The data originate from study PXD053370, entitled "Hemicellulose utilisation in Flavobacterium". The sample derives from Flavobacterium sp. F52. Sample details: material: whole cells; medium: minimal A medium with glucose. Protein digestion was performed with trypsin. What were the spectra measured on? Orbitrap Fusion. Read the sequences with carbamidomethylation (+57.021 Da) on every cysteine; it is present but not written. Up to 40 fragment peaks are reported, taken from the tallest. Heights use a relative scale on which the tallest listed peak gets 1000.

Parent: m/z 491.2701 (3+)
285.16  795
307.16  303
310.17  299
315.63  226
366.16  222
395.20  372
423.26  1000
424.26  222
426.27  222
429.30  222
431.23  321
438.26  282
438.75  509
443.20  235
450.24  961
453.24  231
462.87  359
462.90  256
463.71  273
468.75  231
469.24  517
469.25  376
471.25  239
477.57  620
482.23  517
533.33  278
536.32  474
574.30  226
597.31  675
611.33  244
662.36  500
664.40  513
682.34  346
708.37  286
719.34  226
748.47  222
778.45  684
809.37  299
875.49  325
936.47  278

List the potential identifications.
#1 LQHAFPNQLLYK | 99%

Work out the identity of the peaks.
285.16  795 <n/a>
307.16  303 <n/a>
310.17  299 <y2>
315.63  226 <n/a>
366.16  222 <n/a>
395.20  372 <n/a>
423.26  1000 <y3>
424.26  222 <n/a>
426.27  222 <n/a>
429.30  222 <n/a>
431.23  321 <n/a>
438.26  282 <y7^2>
438.75  509 <n/a>
443.20  235 <n/a>
450.24  961 <b4>
453.24  231 <n/a>
462.87  359 <n/a>
462.90  256 <n/a>
463.71  273 <n/a>
468.75  231 <b8^2>
469.24  517 <n/a>
469.25  376 <n/a>
471.25  239 <n/a>
477.57  620 <n/a>
482.23  517 <n/a>
533.33  278 <n/a>
536.32  474 <n/a>
574.30  226 <n/a>
597.31  675 <b5>
611.33  244 <n/a>
662.36  500 <n/a>
664.40  513 <y5>
682.34  346 <n/a>
708.37  286 <n/a>
719.34  226 <n/a>
748.47  222 <n/a>
778.45  684 <y6>
809.37  299 <n/a>
875.49  325 <y7>
936.47  278 <b8>

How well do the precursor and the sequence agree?
Error in ppm: -6.7 (calculated m/z 491.2734).

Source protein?
Ferrous iron transport protein B (NU08_2883, A0A444VWM2, Flavobacterium anhuiense), residues 191 to 202; it is shared, with other genes numbering 2.

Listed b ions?
b4, b5 and b8.